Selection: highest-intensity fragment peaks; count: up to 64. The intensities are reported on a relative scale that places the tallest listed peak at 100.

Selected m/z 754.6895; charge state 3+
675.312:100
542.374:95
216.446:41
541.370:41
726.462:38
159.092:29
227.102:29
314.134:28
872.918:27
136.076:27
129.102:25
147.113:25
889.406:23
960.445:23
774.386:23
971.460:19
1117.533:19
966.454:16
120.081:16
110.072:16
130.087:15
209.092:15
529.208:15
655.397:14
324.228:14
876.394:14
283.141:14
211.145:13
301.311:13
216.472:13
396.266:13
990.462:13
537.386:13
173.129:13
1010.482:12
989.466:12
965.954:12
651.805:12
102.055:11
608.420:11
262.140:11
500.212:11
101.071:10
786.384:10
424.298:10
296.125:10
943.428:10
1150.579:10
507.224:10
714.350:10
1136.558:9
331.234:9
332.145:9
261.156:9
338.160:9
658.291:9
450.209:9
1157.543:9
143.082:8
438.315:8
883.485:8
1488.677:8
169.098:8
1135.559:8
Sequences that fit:
- (+42.01)-TTSWSDRLQNAADVPANMDK	99%
Modified residues: acetylation on the N-terminus | Elemental formula: C94H148N28O35S | Monoisotopic mass: 2261.0383 Da | Explained intensity: 52% | Bonds covered: 12 of 19 | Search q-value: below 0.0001 | Source protein: Cytosolic purine 5'-nucleotidase (Nt5c2, Q3V1L4) | Protein's organism: Mus musculus
Matched peaks:
101.071 imm(Q)
129.102 y(1)-H2O
130.087 y(1)-NH3
143.082 int AA
147.113 y(1)
159.092 imm(W)
169.098 int PA
227.102 b(2)-H2O
262.140 y(2)
283.141 int PAN
314.134 b(3)-H2O
332.145 b(3)
338.160 y(6)²⁺
500.212 b(4)-H2O
507.224 y(4)
529.208 int PANMD
651.805 b(11)²⁺
658.291 y(6)-NH3
675.312 y(6)
774.386 y(7)
872.918 y(16)²⁺
876.394 b(7)
889.406 y(8)
943.428 y(9)-NH3
960.445 y(9)
965.954 y(17)²⁺
966.454 y(17)²⁺ 13C
971.460 b(8)-H2O
989.466 b(8)
990.462 b(8) 13C
1117.533 b(9)
1488.677 b(13)

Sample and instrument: The sample was sourced from Mus musculus. Recorded for this sample: strain: C57BL/10J; extract: SDS lysate, MED FASP LysC and trypsin digest. Enzyme used for proteolysis: trypsin. Acquisition: HCD on Q Exactive HF.